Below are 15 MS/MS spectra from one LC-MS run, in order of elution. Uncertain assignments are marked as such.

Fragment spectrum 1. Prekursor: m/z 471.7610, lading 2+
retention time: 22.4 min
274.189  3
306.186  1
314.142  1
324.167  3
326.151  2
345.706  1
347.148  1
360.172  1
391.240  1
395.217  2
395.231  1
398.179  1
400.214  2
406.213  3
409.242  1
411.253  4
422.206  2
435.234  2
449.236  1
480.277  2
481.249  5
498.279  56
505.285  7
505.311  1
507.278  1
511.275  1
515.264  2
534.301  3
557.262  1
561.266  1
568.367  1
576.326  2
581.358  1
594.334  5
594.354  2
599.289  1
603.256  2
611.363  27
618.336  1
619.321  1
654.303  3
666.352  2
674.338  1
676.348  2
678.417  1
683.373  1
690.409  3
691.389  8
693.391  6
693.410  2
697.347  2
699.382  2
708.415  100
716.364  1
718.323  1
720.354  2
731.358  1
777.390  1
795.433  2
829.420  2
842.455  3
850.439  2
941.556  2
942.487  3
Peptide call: SFPISHVR
Estimated confidence: confident
Modified residues: none | Formula: C43H67N13O11 | Theoretical neutral mass: 941.5083 Da | Mass error: -0.9 ppm | Intensity explained: 70% | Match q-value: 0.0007 | Stretches of unproven order: S1-F2, V7-R8
Annotation: y2 at 274.189 | y5^2 at 306.186 | internal-SHV at 324.167 | y6-H2O^2 at 345.706 | y3 at 411.253 | internal-PISH at 435.234 | y4-H2O at 480.277 | y4-NH3 at 481.249 | y4 at 498.279 | y5-NH3 at 594.334 | y5 at 611.363 | y6-H2O at 690.409 | y6-NH3 at 691.389 | y6 at 708.415

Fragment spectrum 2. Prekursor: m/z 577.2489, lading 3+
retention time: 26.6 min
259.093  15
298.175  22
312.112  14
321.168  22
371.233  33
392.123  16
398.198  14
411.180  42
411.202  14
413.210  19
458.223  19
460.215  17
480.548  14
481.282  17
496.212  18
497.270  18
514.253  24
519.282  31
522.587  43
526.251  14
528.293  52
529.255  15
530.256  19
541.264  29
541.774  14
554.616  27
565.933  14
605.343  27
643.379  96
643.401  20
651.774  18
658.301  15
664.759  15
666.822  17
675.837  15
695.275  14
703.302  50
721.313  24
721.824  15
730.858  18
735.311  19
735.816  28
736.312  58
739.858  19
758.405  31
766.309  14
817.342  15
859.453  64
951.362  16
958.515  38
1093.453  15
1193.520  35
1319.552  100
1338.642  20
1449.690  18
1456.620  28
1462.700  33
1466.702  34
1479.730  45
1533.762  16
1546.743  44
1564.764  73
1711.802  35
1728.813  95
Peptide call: SWHPEEFNC(pam)AHC(pam)K
Estimated confidence: confident
Modified residues: propionamide on C9 and propionamide on C12 | Formula: C75H104N22O22S2 | Theoretical neutral mass: 1728.7137 Da | Mass error: +6.5 ppm | Intensity explained: 17% | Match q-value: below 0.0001 | Stretches of unproven order: S1-W2, P4-E5, H11-K13
Annotation: b3 at 411.180 | y3 at 458.223 | y4 at 529.255 | y10-NH3^2 at 651.774 | y5 at 703.302 | b6 at 766.309 | y6 at 817.342 | y8 at 1093.453 | y10 at 1319.552 | y11 at 1456.620

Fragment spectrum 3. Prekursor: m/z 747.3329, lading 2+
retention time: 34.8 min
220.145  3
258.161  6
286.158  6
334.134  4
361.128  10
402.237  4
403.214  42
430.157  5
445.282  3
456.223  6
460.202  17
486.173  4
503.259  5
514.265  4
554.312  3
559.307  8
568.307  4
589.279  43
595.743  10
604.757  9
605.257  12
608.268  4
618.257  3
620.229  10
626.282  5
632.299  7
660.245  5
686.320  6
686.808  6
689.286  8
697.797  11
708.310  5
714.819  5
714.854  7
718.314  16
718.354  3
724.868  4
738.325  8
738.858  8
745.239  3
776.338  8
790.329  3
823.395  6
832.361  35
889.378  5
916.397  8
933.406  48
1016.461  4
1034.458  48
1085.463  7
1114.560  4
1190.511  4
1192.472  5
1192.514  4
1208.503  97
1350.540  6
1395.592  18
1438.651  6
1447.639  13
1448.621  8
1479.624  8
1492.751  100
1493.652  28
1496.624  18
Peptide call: VWC(pam)TTNEGEPMR
Estimated confidence: confident
Modified residues: propionamide on C3 | Formula: C62H96N18O21S2 | Theoretical neutral mass: 1492.6439 Da | Mass error: +4.9 ppm | Intensity explained: 57% | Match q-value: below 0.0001 | Stretches of unproven order: G8-E9, P10-R12
Annotation: a2 at 258.161 | b2 at 286.158 | y3 at 403.214 | internal-NEGE at 430.157 | b3 at 460.202 | y5 at 589.279 | y10-H2O^2 at 595.743 | y10^2 at 604.757 | y10^2 isotope at 605.257 | y11-NH3^2 at 689.286 | y11^2 at 697.797 | y6 at 718.314 | prec-H2O^2 at 738.325 | b6 at 776.338 | y7 at 832.361 | y8-NH3 at 916.397 | y8 at 933.406 | y9-H2O at 1016.461 | y9 at 1034.458 | y10-H2O at 1190.511 | y10 at 1208.503 | prec at 1493.652

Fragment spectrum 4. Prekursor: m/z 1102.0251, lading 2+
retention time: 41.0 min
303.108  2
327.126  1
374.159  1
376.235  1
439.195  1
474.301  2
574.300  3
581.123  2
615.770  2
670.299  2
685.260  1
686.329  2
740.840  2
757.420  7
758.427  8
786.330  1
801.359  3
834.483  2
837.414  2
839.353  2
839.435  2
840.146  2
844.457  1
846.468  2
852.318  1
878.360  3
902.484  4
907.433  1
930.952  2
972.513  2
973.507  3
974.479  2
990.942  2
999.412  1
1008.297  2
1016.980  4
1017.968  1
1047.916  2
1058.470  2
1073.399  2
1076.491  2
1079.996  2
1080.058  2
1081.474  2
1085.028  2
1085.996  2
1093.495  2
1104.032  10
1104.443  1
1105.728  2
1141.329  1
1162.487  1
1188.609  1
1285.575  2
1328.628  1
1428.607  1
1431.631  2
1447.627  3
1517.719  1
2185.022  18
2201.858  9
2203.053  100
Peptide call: VAC(pam)QVNDNTNTAGSPGEVLSR
Estimated confidence: fairly confident
Modified residues: propionamide on C3 | Formula: C88H147N29O35S | Theoretical neutral mass: 2202.0335 Da | Mass error: +1.0 ppm | Intensity explained: 49% | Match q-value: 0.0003 | Stretches of unproven order: V1-A2, C3-N6, N8-T11, A12-G13, P15-E17, V18-R21
Annotation: y4 at 474.301 | b6 at 686.329 | y7 at 757.420 | b7 at 801.359 | y8 at 844.457 | y10 at 972.513 | b9-NH3 at 999.412 | y19^2 at 1016.980 | b14-H2O at 1428.607 | y15 at 1517.719 | prec at 2203.053

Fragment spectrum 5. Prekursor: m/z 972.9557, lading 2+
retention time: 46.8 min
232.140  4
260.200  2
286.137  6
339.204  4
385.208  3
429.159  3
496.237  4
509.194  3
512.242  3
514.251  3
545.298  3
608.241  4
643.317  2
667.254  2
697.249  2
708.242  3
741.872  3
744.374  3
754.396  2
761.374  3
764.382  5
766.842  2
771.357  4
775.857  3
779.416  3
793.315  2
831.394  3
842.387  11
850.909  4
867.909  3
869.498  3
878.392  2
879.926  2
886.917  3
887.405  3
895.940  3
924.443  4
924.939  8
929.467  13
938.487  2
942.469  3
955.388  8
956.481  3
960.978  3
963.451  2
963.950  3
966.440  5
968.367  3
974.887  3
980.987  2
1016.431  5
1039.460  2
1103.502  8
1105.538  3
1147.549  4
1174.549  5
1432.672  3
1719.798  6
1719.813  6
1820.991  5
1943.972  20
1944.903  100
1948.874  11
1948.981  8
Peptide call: EGVVEGAEAC(pam)PASEEALGR
Estimated confidence: confident
Modified residues: propionamide on C10 | Formula: C79H129N23O32S | Theoretical neutral mass: 1943.8895 Da | Mass error: +3.8 ppm | Intensity explained: 48% | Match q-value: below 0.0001 | Stretches of unproven order: E1-G2, G6-E8, P11-A12, S13-E14, E15-L17, G18-R19
Annotation: y2 at 232.140 | b3 at 286.137 | b4 at 385.208 | b5-H2O at 496.237 | b5 at 514.251 | y5 at 545.298 | y7 at 761.374 | b8 at 771.357 | b9 at 842.387 | y17^2 at 879.926 | y9 at 929.467 | prec-H2O^2 at 963.950 | b10 at 1016.431 | y10 at 1103.502 | y11 at 1174.549 | prec at 1944.903

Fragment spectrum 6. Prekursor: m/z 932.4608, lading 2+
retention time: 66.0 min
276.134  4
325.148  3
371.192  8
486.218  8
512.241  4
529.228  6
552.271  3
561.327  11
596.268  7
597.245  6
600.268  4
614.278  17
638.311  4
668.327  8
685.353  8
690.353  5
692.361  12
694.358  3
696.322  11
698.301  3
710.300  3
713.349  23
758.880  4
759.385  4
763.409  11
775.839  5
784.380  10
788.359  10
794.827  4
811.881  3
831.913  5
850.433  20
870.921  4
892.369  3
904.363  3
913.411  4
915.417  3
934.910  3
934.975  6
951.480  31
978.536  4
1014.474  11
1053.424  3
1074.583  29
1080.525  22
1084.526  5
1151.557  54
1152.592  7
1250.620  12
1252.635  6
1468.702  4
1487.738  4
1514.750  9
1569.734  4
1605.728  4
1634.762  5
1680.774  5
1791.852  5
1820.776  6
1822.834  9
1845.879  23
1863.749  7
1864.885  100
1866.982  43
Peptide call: ALGEDQVAETSAMSDVLK
Estimated confidence: confident
Modified residues: none | Formula: C77H130N20O31S | Theoretical neutral mass: 1862.8932 Da | Mass error: +7.4 ppm | Intensity explained: 43% | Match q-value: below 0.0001 | Stretches of unproven order: A1-G3, S14-K18
Annotation: b4 at 371.192 | b5 at 486.218 | y5 at 561.327 | b6-H2O at 596.268 | b6-NH3 at 597.245 | b6 at 614.278 | a7 at 685.353 | y6 at 692.361 | b7-NH3 at 696.322 | b7 at 713.349 | y7 at 763.409 | b8 at 784.380 | y15^2 at 811.881 | y8 at 850.433 | y9 at 951.480 | b10 at 1014.474 | y10 at 1080.525 | y11 at 1151.557 | y12 at 1250.620 | y15-NH3 at 1605.728

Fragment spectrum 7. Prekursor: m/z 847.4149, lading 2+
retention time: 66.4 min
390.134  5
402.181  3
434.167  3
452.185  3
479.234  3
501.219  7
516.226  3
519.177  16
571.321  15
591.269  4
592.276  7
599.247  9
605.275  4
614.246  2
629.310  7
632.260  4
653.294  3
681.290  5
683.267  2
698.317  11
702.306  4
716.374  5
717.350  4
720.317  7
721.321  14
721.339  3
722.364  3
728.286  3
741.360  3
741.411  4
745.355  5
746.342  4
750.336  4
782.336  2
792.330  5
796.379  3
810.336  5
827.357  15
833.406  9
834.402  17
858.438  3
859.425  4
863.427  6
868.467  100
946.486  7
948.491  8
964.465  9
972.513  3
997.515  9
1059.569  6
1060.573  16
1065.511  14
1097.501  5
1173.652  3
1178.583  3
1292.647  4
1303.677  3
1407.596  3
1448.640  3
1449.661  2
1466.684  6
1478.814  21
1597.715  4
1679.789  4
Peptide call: NIC(pam)NITTLDEEMVK
Estimated confidence: fairly confident
Modified residues: propionamide on C3 | Formula: C70H120N18O26S2 | Theoretical neutral mass: 1692.8063 Da | Mass error: +5.3 ppm | Intensity explained: 14% | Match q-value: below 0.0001 | Stretches of unproven order: N1-I2, D9-M12, V13-K14
Annotation: b3 at 402.181 | b4 at 516.226 | b5 at 629.310 | y6 at 750.336 | y7 at 863.427 | y8 at 964.465 | y9 at 1065.511 | y10 at 1178.583 | y11 at 1292.647 | b12 at 1448.640 | y12-NH3 at 1449.661 | y12 at 1466.684

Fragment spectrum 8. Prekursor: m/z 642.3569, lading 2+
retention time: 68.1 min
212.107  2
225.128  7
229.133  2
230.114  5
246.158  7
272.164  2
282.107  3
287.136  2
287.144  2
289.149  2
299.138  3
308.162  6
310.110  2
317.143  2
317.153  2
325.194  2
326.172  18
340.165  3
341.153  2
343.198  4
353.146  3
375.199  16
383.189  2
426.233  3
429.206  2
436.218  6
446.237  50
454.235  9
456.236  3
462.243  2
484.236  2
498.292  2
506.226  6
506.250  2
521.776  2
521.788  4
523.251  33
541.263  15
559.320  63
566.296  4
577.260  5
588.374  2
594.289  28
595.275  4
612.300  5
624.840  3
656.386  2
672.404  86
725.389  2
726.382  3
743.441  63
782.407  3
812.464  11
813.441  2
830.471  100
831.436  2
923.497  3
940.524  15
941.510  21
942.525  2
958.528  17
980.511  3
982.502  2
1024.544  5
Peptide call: (pyro)-QITQSALLAEAR
Estimated confidence: confident
Modified residues: cyclisation to pyroglutamate on the N-terminus | Formula: C55H94N16O19 | Theoretical neutral mass: 1282.6881 Da | Mass error: +8.7 ppm | Intensity explained: 85% | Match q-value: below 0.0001 | Stretches of unproven order: Q1-T3, A11-R12
Annotation: y2-NH3 at 229.133 | internal-TQ at 230.114 | y2 at 246.158 | internal-QSA at 287.136 | b3-H2O at 308.162 | b3 at 326.172 | internal-ITQ at 343.198 | y3 at 375.199 | a4 at 426.233 | y4-NH3 at 429.206 | b4-H2O at 436.218 | y4 at 446.237 | b4 at 454.235 | y10-NH3^2 at 521.776 | b5-H2O at 523.251 | b5 at 541.263 | y5 at 559.320 | b6-H2O at 594.289 | b6-NH3 at 595.275 | b6 at 612.300 | y6 at 672.404 | b7 at 725.389 | y7 at 743.441 | y8-H2O at 812.464 | y8-NH3 at 813.441 | y8 at 830.471 | y9-H2O at 940.524 | y9-NH3 at 941.510 | y9 at 958.528

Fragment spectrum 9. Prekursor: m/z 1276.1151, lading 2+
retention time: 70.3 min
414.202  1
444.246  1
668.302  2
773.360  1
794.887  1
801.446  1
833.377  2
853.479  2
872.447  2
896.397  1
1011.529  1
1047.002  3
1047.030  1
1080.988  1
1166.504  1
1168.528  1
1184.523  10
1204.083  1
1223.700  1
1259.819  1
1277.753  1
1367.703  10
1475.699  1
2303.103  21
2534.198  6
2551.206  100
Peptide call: FTPNPEFSTYPPAATEGPNIVC(pam)K
Estimated confidence: tentative
Annotation: b6-H2O at 668.302 | b7 at 833.377 | b10-H2O at 1166.504 | b10 at 1184.523 | y13 at 1367.703 | y21 at 2303.103 | prec at 2551.206

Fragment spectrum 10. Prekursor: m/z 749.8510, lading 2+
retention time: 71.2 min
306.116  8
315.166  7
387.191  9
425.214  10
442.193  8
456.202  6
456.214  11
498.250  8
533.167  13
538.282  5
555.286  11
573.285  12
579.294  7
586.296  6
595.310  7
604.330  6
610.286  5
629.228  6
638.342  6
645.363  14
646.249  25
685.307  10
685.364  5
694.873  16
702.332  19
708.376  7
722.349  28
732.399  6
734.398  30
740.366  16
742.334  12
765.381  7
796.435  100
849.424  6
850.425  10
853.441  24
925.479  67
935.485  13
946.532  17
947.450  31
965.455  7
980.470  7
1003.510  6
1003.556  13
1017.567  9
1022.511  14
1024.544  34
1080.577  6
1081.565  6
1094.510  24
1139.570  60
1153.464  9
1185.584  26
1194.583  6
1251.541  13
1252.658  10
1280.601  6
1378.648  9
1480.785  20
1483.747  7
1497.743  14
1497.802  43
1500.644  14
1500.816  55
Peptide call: M(ox)ASVNMDPALMFR
Estimated confidence: fairly confident
Modified residues: oxidation on M1 | Formula: C63H103N17O19S3 | Theoretical neutral mass: 1497.6778 Da | Mass error: +6.4 ppm | Intensity explained: 9% | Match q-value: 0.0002 | Stretches of unproven order: M1-A2, P8-R13
Annotation: b3 at 306.116 | y7^2 at 425.214 | y6 at 734.398 | y7 at 849.424 | y8 at 980.470 | y9 at 1094.510 | y11 at 1280.601

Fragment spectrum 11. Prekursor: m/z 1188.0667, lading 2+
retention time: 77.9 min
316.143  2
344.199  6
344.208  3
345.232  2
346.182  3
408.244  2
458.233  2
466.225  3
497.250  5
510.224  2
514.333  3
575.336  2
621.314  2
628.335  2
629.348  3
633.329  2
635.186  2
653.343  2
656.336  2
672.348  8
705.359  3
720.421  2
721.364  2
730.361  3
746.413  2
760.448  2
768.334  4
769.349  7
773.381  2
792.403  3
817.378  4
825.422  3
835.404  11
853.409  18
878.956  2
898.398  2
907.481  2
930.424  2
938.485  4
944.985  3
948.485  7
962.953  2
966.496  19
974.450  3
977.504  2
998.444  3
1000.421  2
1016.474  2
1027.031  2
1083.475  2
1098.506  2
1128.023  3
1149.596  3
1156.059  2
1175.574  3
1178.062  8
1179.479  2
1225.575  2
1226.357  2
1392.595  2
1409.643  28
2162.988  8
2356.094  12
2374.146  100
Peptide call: VLMASTSYLPSQVTEM(ox)FNQGR
Estimated confidence: fairly confident
Modified residues: oxidation on M16 | Formula: C102H163N27O34S2 | Theoretical neutral mass: 2374.1297 Da | Mass error: -4.6 ppm | Intensity explained: 33% | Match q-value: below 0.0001 | Stretches of unproven order: V1-L2, A4-Y8, P10-S11, Q12-V13, T14-E15, F17-R21
Annotation: b3 at 344.199 | y5 at 621.314 | b7-H2O at 672.348 | y6 at 768.334 | a8 at 825.422 | b8-H2O at 835.404 | b8 at 853.409 | b9-H2O at 948.485 | b9 at 966.496 | y8 at 998.444 | y18^2 at 1016.474 | y10 at 1225.575 | y12 at 1409.643 | y19 at 2162.988

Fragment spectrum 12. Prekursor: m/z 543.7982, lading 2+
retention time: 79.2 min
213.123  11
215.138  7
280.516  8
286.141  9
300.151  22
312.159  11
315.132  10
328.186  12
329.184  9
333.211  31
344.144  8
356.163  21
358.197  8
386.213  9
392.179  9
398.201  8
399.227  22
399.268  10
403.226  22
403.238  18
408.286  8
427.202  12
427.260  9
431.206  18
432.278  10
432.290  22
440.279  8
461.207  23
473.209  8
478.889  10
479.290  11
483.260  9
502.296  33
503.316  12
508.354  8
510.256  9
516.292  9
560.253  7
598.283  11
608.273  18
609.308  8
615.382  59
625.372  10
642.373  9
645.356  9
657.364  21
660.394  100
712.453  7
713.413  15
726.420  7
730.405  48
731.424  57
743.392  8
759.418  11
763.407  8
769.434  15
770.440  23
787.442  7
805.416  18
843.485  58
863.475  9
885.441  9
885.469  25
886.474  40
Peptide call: (pyro)-QLMADLVVSK
Estimated confidence: fairly confident
Modified residues: cyclisation to pyroglutamate on the N-terminus | Formula: C48H83N11O15S | Theoretical neutral mass: 1085.5791 Da | Mass error: +2.5 ppm | Intensity explained: 24% | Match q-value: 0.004 | Stretches of unproven order: Q1-M3, D5-L6, V8-K10
Annotation: internal-DLV at 328.186 | y3 at 333.211 | b3 at 356.163 | b4 at 427.202 | y4 at 432.278 | y6-H2O at 642.373 | y6 at 660.394 | y7-H2O at 713.413 | y7 at 731.424

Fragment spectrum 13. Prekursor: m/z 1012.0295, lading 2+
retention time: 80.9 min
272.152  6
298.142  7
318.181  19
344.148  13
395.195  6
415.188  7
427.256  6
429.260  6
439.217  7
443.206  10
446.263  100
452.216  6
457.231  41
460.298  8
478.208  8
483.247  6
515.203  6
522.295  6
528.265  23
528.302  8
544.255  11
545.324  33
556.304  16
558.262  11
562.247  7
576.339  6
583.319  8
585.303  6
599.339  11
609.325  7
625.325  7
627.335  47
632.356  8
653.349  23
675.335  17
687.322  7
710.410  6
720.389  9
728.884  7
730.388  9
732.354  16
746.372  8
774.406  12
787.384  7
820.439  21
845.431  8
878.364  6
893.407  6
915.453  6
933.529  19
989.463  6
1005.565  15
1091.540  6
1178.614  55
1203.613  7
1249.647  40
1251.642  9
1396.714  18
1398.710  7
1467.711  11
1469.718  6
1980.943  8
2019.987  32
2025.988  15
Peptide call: VIEDVAFAC(pam)ALTSSVPTTK
Estimated confidence: confident
Modified residues: propionamide on C9 | Formula: C89H147N21O30S | Theoretical neutral mass: 2022.0343 Da | Mass error: +5.0 ppm | Intensity explained: 55% | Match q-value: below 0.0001 | Stretches of unproven order: V1-D4, C9-A10, T12-S13, P16-K19
Annotation: internal-VAF at 318.181 | internal-EDV at 344.148 | b4-H2O at 439.217 | y4 at 446.263 | b4 at 457.231 | y5-NH3 at 528.302 | y5 at 545.324 | b5 at 556.304 | a6 at 599.339 | b6-H2O at 609.325 | y12^2 at 625.325 | b6 at 627.335 | y6 at 632.356 | b7 at 774.406 | y8 at 820.439 | b8 at 845.431 | y9 at 933.529 | y11 at 1178.614 | b11 at 1203.613 | y12 at 1249.647 | y13 at 1396.714

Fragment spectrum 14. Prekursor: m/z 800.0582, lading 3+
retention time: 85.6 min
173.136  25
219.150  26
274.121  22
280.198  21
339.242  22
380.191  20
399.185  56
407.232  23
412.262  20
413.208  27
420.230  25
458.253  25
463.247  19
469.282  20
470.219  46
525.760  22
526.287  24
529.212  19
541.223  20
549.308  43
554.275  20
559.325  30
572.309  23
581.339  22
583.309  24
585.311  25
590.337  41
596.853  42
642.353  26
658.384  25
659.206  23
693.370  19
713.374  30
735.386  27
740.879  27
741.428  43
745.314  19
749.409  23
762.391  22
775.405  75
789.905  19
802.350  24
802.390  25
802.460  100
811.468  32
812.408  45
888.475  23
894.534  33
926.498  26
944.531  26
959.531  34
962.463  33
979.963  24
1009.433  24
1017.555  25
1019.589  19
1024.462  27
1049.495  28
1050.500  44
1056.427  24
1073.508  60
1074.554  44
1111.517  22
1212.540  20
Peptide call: FVLNLATAQVEYSEDQQAMLK
Estimated confidence: fairly confident
Modified residues: none | Formula: C106H168N26O35S | Theoretical neutral mass: 2397.1886 Da | Mass error: -14.9 ppm | Intensity explained: 11% | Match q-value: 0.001 | Stretches of unproven order: F1-A6, T7-E11, E14-Q16, Q17-K21
Annotation: a2 at 219.150 | y5 at 590.337 | b6 at 658.384 | b7-H2O at 741.428 | y8 at 962.463 | y9 at 1049.495 | y10 at 1212.540

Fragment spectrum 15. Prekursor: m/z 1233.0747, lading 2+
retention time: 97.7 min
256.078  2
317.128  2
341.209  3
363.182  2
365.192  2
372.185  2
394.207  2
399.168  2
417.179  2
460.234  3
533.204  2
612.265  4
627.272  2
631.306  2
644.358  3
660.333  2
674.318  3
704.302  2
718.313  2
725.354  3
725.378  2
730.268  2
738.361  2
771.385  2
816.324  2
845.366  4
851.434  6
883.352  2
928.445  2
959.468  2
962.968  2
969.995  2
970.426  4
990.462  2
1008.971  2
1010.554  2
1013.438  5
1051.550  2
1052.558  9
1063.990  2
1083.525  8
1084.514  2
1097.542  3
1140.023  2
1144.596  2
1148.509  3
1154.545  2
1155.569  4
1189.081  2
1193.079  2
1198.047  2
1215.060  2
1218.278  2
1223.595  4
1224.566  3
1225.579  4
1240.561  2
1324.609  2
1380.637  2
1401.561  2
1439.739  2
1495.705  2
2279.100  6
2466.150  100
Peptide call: ADPQEAINC(pam)LNAAIDIYTDMGR
Estimated confidence: fairly confident
Modified residues: propionamide on C9 | Formula: C103H165N29O37S2 | Theoretical neutral mass: 2464.1363 Da | Mass error: -0.6 ppm | Intensity explained: 18% | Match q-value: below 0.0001 | Stretches of unproven order: A1-D2, P3-E5, N8-C9, L10-N11, D15-D19, M20-R22
Annotation: y3 at 363.182 | b6 at 612.265 | b7 at 725.354 | y17^2 at 962.968 | y8 at 970.426 | b9 at 1013.438 | y9 at 1083.525 | y20^2 at 1140.023 | y10 at 1154.545 | prec-NH3^2 at 1224.566 | y11 at 1225.579 | b11 at 1240.561 | b14 at 1495.705 | y20 at 2279.100

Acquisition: The sample originates from Homo sapiens. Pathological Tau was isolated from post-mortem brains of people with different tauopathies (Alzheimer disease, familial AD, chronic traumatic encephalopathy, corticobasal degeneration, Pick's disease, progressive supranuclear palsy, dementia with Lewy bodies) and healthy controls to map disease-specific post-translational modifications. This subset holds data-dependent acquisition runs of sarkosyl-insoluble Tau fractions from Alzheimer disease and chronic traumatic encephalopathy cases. Cortex homogenised, sarkosyl-insoluble fraction isolated by ultracentrifugation, FASP trypsin digestion with acrylamide alkylation, C18 desalting; nanoElute C18 90 min gradient on timsTOF Pro in DDA-PASEF mode. Conditions of this sample: material: cerebral cortex; clinical group: chronic traumatic encephalopathy; extract: sarkosyl-insoluble fraction. The peptides result from digestion with trypsin. These spectra were measured on timsTOF Pro.